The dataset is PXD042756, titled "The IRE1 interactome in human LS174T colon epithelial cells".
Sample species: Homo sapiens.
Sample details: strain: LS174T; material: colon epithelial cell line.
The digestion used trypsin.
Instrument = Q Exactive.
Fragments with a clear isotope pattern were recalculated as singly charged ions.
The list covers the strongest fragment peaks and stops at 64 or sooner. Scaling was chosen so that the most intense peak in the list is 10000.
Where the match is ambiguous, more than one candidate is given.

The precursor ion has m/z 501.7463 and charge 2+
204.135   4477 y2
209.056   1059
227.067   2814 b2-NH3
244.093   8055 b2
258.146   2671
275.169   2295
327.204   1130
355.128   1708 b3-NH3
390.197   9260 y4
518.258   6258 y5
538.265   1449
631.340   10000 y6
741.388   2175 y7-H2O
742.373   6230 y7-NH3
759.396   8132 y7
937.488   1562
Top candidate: DQQLQGEGK (high)
Chemical formula: C40H67N13O17 | Mass error: +0.3 ppm | Measured neutral mass: 1001.478 Da | Specificity: one end was not made by the enzyme